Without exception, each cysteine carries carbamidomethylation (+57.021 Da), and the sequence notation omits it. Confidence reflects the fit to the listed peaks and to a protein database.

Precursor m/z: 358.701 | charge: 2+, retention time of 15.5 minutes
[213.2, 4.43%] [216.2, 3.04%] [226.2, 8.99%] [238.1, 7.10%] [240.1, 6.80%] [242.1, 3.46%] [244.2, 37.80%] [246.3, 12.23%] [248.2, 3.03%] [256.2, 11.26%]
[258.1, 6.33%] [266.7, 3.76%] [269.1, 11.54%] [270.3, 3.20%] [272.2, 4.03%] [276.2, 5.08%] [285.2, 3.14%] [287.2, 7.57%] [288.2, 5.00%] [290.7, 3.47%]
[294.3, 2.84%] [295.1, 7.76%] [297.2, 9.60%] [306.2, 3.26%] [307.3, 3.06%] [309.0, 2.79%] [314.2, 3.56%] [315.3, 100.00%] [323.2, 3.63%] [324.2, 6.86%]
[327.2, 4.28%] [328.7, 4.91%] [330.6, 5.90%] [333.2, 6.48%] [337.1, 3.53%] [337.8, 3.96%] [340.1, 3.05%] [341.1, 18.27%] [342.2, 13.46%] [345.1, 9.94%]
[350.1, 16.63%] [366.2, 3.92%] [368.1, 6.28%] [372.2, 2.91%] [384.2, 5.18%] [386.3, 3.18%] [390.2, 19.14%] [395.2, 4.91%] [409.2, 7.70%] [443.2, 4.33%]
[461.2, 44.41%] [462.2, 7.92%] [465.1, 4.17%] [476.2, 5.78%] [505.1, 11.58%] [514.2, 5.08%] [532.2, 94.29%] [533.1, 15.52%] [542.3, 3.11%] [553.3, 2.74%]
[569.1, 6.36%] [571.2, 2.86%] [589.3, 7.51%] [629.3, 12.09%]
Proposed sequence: SPAAGSVK (confident, 99%)
PTMs: none
Share of listed intensity explained: 52%
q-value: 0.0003
From protein: SpoIVD-associated factor A (safA, O32062)
Matched peaks: b3-H2O = 238.1, y2 = 246.3, b3 = 256.2, y7 2+ = 315.3, b4 = 327.2, y3 = 333.2, b5-H2O = 366.2, b5 = 384.2, y4 = 390.2, y5 = 461.2, y5 13C = 462.2, y6 = 532.2, y6 13C = 533.1, y7 = 629.3

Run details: The sample was prepared from Bacillus subtilis subsp. subtilis NCIB 3610 = ATCC 6051 = DSM 10. Recorded for this sample: strain: NCIB 3610; material: pellicle biofilm cells; time: 28 h. Protein cleavage by trypsin. The experiment used HCD for fragmentation. Low-resolution MS/MS; allow 0.5 m/z on fragment masses.